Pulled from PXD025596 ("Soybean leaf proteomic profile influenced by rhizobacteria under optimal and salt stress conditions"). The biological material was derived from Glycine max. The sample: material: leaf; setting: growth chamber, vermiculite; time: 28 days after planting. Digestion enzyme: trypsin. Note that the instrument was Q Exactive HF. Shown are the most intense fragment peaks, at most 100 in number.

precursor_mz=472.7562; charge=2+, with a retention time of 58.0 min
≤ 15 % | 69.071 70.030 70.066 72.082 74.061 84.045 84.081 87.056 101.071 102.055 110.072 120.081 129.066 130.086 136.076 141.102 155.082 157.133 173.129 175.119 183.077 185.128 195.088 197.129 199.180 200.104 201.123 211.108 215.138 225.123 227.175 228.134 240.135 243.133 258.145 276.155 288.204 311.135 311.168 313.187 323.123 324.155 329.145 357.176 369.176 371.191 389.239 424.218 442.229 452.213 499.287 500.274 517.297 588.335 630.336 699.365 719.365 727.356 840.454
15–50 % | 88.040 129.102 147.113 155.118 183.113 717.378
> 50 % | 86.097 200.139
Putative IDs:
* NIEAQLEK: 0.99
PTMs: none; Calculated mass: 943.4975 Da; Backbone bonds with an ion: 6 of 7; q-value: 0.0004; Precursor neutral mass: 943.498 Da; Order not fixed by the main ion series: N1-I2
Matched peaks:
84.045	immonium E-H2O
84.081	immonium K-NH3
86.097	immonium L/I
87.056	a1
101.071	immonium Q
102.055	immonium E
129.102	y1-H2O
130.086	y1-NH3
147.113	y1
200.104	internal-AQ
200.139	a2
211.108	b2-NH3
215.138	internal-IE-CO
225.123	internal-IE-H2O
228.134	b2
243.133	internal-IE
258.145	y2-H2O
276.155	y2
311.135	internal-EAQ-H2O
313.187	internal-AQL
329.145	internal-EAQ
357.176	b3
371.191	internal-QLE
389.239	y3
442.229	internal-IEAQ
499.287	y4-H2O
500.274	y4-NH3
517.297	y4
588.335	y5
699.365	y6-H2O
717.378	y6